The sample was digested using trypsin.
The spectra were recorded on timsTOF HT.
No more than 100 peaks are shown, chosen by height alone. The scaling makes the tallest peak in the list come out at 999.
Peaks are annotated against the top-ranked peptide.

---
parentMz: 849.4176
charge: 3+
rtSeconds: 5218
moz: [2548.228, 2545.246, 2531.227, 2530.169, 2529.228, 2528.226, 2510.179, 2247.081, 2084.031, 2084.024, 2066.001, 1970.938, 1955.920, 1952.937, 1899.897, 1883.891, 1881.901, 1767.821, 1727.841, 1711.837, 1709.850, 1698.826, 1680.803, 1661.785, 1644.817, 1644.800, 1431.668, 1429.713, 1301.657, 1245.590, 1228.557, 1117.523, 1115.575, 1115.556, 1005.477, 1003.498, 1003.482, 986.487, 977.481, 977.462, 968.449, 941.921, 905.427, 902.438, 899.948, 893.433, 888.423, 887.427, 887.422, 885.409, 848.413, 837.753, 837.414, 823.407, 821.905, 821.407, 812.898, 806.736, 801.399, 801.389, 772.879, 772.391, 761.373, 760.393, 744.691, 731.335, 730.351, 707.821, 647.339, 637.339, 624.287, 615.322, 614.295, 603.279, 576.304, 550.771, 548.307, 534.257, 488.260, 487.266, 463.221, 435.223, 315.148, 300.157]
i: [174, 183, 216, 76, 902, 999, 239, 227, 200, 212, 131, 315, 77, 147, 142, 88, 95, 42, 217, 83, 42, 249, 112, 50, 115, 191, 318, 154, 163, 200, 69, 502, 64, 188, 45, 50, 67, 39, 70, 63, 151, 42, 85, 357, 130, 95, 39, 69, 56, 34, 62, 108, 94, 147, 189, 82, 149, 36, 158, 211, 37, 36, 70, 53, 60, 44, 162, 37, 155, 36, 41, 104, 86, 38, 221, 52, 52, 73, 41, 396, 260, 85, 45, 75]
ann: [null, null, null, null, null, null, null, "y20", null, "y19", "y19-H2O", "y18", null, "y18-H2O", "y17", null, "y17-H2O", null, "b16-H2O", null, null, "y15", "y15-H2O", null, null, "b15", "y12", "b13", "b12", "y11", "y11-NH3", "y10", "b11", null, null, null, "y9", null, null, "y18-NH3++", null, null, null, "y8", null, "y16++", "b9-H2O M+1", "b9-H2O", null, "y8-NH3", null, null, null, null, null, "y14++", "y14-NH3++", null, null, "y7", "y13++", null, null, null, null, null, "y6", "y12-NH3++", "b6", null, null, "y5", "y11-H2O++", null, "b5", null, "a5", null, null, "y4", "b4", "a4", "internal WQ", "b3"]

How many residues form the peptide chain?
Its length is 23 residues.

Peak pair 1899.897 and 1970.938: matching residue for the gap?
The residue mass of alanine (A) is 71.037, which matches the gap of 71.041.

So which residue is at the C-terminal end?
K (lysine).

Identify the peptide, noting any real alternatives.
N[Deamidated]LAYIANSGPLWQNTTADQPGWK - 95%